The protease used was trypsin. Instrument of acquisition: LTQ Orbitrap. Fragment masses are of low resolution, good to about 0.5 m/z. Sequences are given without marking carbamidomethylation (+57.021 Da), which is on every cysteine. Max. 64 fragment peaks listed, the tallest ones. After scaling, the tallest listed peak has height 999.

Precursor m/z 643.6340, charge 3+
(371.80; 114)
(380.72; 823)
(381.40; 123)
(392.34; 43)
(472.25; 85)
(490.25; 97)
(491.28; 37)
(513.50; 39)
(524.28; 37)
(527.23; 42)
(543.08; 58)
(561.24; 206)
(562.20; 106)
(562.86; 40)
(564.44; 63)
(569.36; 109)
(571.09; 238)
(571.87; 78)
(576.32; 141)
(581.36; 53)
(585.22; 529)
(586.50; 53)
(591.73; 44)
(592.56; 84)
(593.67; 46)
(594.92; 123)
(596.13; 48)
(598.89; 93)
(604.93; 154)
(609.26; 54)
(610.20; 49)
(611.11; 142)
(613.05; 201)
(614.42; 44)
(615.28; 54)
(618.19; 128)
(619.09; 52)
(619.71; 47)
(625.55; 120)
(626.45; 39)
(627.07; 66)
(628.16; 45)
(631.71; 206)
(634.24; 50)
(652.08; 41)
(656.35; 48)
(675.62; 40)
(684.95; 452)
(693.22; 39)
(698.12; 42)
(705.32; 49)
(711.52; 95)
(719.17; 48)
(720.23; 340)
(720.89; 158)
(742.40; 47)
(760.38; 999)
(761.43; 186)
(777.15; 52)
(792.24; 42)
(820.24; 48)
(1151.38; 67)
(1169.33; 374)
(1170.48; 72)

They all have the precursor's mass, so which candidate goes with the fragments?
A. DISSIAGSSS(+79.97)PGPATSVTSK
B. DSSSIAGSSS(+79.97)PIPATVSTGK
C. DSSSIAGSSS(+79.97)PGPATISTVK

The peptide is DSSSIAGSSS(+79.97)PIPATVSTGK (B). Count the b and y ions that match: 1 for A, 17 for B and 13 for C.

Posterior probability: 95%
Fragment matches:
m/z 380.72: y8^2
m/z 472.25: b5-H2O
m/z 490.25: b5
m/z 561.24: b6
m/z 569.36: y11^2
m/z 576.32: b12-H2O^2
m/z 585.22: b12^2
m/z 611.11: precursor-H3PO4^3
m/z 613.05: y12^2
m/z 618.19: b7
m/z 619.09: b7 iso1
m/z 656.35: y13^2
m/z 684.95: y14^2
m/z 705.32: b8
m/z 720.23: y15^2 or b15^2
m/z 742.40: y8-H2O
m/z 760.38: y8
m/z 761.43: y8 iso1
m/z 792.24: b9
m/z 1169.33: b12
m/z 1170.48: b12 iso1